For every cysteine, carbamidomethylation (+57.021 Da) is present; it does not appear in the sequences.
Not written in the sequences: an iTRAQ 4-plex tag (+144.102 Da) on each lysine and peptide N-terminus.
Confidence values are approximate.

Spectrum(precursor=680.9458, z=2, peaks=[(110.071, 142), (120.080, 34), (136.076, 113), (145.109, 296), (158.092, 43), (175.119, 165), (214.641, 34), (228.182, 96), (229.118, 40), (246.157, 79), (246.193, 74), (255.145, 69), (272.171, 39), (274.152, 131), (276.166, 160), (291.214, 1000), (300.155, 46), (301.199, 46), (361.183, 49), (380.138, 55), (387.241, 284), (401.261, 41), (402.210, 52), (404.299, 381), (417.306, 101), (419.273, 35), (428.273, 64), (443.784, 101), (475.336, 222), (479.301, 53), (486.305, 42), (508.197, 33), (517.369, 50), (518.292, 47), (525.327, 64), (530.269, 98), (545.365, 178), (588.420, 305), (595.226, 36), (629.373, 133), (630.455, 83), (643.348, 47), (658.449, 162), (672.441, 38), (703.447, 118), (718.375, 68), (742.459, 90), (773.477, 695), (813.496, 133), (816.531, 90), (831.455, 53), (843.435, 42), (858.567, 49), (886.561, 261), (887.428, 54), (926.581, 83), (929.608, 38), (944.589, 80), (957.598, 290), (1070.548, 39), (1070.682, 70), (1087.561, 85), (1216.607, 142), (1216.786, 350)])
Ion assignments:
  291.214 y1
  404.299 y2
  475.336 y3
  588.420 y4
  703.447 y5
  816.531 y6
  944.589 y7
  417.306 b1
  545.365 b2
  658.449 b3
  773.477 b4
  387.241 b4++
  886.561 b5
  443.784 b5++
  957.598 b6
  479.301 b6++
  1070.682 b7
  926.581 y7-H2O
  517.369 a2
  630.455 a3
  858.567 a5
  929.608 a6
  672.441 precursor-NH3++
  229.118 ID internal
  300.155 DLA internal
  145.109 tag ion
ID: KQIDLAIK
Conf.: 0.99
Mods: only the fixed ones
Calculated monoisotopic mass: 1359.8815 Da
Mass error: -3.3 ppm
Explained intensity: 62%
Bond coverage: 7 of 7
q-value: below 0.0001
From protein: Serine (or cysteine) peptidase inhibitor, clade A (alpha-1 antiproteinase, antitrypsin), member 16 (Serpina16, D3Z660)
Protein positions: 171-178
Taxon: Mus musculus
Precursor neutral mass: 1359.877 Da
Order taken from the database: none

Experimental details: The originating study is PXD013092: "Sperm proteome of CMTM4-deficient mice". In terms of species, the sample is from Mus musculus. enzyme=trypsin. Instrument used: Q Exactive.